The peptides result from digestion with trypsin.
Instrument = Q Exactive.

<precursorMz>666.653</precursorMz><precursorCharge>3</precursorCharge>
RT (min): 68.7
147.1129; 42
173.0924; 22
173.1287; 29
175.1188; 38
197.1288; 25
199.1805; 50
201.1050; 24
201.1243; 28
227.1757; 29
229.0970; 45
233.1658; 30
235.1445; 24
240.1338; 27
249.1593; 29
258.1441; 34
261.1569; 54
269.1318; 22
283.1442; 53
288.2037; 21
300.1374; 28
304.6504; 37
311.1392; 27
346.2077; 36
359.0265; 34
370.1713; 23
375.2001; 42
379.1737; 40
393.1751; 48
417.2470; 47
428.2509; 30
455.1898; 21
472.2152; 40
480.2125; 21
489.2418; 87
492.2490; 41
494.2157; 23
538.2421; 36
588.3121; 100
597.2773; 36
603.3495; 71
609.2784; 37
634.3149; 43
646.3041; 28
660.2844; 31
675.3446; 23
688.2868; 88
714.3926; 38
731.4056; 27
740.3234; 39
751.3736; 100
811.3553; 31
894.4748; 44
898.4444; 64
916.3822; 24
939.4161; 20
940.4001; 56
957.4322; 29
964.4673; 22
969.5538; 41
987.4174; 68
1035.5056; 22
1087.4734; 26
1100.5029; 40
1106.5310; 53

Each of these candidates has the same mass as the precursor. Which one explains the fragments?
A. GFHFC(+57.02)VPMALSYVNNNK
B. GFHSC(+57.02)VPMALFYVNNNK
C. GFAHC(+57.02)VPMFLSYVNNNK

B, i.e. GFHSC(+57.02)VPMALFYVNNNK.

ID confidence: 99%
What each peak is: {"751.3736": "y6", "588.3121": "y5", "688.2868": "b6", "489.2418": "y4", "987.4174": "b9", "898.4444": "y7", "261.1569": "y2", "393.1751": "b7++", "147.1129": "y1", "375.2001": "y3", "472.2152": "y4-NH3", "1100.5029": "b10", "300.1374": "internal-PMA", "916.3822": "b8", "494.2157": "b9++"}